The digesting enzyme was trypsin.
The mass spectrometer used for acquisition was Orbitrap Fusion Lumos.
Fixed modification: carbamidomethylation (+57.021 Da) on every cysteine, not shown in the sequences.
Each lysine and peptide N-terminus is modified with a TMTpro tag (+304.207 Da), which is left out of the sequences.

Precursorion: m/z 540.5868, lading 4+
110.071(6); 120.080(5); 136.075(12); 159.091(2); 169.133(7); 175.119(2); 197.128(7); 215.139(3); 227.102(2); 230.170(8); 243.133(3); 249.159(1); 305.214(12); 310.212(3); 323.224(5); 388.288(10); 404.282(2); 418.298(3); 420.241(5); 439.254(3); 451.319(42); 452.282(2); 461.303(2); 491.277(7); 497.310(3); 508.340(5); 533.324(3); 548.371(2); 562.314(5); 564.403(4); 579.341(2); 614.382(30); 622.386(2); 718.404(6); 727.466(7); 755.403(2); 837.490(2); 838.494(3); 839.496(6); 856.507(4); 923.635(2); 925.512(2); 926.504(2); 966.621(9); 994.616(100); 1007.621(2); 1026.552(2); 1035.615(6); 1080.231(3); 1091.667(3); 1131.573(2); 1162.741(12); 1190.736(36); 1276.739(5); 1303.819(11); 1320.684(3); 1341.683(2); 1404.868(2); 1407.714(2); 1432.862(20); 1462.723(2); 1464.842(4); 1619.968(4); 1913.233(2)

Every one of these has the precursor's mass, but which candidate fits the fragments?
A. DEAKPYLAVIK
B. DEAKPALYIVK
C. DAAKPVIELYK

Candidate C: DAAKPVIELYK. Compare the matched b and y ions: 3 for A, 2 for B and 12 for C.

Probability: 99%
Interpreted peaks: 136.075 Y immonium, 169.133 int(PV-CO), 197.128 int(PV), 215.139 int(IE-CO), 243.133 int(IE), 305.214 whole tag, 310.212 int(PVI), 420.241 b1+, 439.254 int(PVIE), 451.319 y1+, 491.277 b2+, 562.314 b3+, 614.382 y2+, 727.466 y3+, 838.494 y4-H2O+, 856.507 y4+, 966.621 a4+, 994.616 b4+, 1091.667 b5+, 1162.741 a6+, 1190.736 b6+, 1303.819 b7+, 1404.868 a8+, 1432.862 b8+